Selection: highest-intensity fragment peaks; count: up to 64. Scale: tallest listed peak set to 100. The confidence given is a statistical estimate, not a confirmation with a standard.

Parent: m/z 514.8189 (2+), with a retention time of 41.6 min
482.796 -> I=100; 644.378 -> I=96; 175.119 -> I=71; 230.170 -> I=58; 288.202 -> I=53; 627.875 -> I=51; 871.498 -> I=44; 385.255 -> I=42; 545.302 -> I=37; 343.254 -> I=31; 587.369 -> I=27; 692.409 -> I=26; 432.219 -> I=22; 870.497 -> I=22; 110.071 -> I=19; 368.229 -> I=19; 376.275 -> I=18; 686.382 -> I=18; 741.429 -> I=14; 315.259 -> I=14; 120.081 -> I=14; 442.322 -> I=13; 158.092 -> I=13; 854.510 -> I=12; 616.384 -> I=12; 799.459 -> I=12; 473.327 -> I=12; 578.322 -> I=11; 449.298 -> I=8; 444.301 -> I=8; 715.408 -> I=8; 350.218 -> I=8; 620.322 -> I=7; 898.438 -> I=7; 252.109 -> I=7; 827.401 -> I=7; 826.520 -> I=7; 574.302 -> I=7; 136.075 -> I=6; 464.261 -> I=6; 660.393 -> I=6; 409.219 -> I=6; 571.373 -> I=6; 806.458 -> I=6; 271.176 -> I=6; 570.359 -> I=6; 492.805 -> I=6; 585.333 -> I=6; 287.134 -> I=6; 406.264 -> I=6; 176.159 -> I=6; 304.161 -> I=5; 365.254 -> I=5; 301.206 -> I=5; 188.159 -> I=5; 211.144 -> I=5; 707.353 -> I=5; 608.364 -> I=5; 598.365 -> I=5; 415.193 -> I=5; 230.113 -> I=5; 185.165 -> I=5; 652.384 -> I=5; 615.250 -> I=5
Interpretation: (+229.16)-LTAEPLR
Assignment confidence: 95%
Mods: a TMT 6/10/11-plex tag on the N-terminus; Chemical formula: C43[13C]4H82N11[15N]O13; Share of listed intensity explained: 44%; Protein match: Aminopeptidase (ERAP1, A0ABI7WVQ6); Protein positions: 151-157; Species: Felis catus; Measured neutral mass: 1027.623 Da
Peak labels: 158.092 -> y1-NH3, 175.119 -> y1, 230.170 -> cleaved tag, 271.176 -> y2-NH3, 288.202 -> y2, 315.259 -> a1, 343.254 -> b1, 368.229 -> y3-NH3, 385.255 -> y3, 444.301 -> b2, 585.333 -> y5, 616.384 -> a4, 644.378 -> b4, 686.382 -> y6, 741.429 -> b5, 826.520 -> a6, 854.510 -> b6

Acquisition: The sample was obtained from Felis catus. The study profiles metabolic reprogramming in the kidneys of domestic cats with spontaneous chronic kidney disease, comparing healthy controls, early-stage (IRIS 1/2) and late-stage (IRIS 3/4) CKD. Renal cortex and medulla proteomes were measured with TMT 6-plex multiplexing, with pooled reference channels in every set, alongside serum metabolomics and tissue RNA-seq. Experimental condition: material: kidney cortex. The peptides result from digestion with trypsin. The experiment used Orbitrap Fusion Lumos as its mass spectrometer.